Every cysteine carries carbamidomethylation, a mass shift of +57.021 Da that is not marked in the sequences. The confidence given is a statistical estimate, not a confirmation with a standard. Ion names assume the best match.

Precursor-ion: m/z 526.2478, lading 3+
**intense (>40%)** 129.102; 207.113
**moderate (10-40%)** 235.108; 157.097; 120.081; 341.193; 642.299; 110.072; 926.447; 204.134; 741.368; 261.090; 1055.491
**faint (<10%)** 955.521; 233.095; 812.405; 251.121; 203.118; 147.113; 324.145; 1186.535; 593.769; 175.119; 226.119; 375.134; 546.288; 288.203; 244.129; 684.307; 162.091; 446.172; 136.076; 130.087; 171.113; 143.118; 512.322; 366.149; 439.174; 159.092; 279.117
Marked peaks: y1 +K 147.113, y2 +G 204.134, y3 +H 341.193, y5 +DW 642.299, y6 +V 741.368, y7 +A 812.405, y8 +N 926.447, y9 +E 1055.491, y10 +M 1186.535, y10++ 593.769, b2 +GV 157.097, b3 +S 244.129, y1-NH3 130.087, b3-H2O 226.119, a2 129.102, internal AV-CO 143.118, internal AV 171.113, internal SF-CO 207.113, internal ME-CO 233.095, internal SF 235.108, internal FM-CO 251.121, internal ME 261.090, internal FM 279.117, internal WH 324.145, internal SFM 366.149, internal MEN 375.134, internal DWH 439.174, internal MENA 446.172, immonium H 110.072, immonium F 120.081, immonium W 159.092
Proposed peptide: GVSFMENAVDWHGK
Confidence in the match: 99%
Elemental formula: C70H101N19O21S
Precursor mass error: +4.8 ppm
Organism: Roseburia intestinalis

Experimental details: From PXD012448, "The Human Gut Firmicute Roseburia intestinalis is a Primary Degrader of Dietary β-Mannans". Species: Roseburia intestinalis L1-82. Recorded for this sample: strain: L1-82; genome: PRJNA30005; medium: YCFA with 0.5% acetylated galactoglucomannan; time: mid-exponential phase. The peptides result from digestion with trypsin. The peptide ions were fragmented by HCD; the mass spectrometer was Q Exactive.